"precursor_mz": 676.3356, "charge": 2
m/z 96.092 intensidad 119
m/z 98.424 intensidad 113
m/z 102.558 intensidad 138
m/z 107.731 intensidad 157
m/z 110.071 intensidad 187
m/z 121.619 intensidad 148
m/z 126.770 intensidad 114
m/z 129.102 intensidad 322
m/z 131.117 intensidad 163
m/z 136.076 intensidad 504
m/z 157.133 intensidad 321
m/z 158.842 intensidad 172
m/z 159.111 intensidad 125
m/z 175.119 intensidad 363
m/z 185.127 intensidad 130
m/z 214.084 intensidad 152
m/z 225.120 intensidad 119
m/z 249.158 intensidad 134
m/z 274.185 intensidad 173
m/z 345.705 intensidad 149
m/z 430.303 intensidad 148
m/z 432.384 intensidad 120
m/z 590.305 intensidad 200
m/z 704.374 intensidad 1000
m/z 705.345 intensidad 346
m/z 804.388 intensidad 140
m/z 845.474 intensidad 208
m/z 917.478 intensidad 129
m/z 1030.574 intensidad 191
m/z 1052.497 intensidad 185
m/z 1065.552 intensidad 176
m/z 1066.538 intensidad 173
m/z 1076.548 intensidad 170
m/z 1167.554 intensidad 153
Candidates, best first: {"IADGYQPGVFER": "90%"}
Error: -0.1 ppm
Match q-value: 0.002
Protein match: Xylulose kinase (ASPBRDRAFT_206371, A0A1L9ULA2)
Measured neutral mass: 1350.657 Da
Identified fragments:
mz,ion
136.076,immonium Y
157.133,a2
175.119,y1
185.127,b2
590.305,y5-17
704.374,y6
1052.497,y9
1167.554,y10

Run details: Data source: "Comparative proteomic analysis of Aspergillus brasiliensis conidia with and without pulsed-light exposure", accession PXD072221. Sample: Aspergillus brasiliensis CBS 101740. The sample: strain: CBS 101740; material: conidia; treatment: untreated control; dose: 0 J/cm2. Peptides were produced with trypsin as the protease. MS used: Q Exactive HF.